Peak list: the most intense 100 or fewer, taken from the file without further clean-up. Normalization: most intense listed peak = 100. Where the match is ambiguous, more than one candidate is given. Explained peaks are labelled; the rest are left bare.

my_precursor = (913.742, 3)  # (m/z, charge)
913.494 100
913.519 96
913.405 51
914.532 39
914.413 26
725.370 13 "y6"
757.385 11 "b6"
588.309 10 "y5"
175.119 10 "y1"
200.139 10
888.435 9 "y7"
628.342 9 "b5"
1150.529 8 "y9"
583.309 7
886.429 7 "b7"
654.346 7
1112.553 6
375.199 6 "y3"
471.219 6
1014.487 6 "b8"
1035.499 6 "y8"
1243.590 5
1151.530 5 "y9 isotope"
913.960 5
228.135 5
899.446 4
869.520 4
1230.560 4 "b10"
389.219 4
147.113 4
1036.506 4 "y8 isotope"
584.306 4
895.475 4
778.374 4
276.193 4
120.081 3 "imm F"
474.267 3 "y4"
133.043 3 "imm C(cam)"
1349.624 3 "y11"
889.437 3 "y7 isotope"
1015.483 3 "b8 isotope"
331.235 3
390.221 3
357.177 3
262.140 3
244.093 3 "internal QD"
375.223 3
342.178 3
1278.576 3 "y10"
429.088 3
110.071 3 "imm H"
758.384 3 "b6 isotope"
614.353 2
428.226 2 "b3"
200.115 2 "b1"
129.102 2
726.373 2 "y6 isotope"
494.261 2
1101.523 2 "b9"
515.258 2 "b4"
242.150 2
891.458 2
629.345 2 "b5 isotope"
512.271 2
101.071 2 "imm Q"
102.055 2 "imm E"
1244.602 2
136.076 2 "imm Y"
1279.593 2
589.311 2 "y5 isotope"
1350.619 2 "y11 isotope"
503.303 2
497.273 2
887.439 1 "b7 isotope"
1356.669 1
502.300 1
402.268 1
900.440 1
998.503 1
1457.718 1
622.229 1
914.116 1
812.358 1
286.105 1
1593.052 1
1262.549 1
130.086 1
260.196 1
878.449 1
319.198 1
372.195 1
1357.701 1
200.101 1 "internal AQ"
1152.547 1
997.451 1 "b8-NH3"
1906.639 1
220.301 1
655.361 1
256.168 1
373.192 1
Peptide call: [+43.0058]-RDLSIEEQSEC[+57.0215]AQDFYHNVAER - confident, 99%
Calculated monoisotopic mass: 2738.1991 Da | Observed mass: 2738.204 Da

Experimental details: Sample from Homo sapiens. Digestion: trypsin. Fragmentation was carried out by HCD.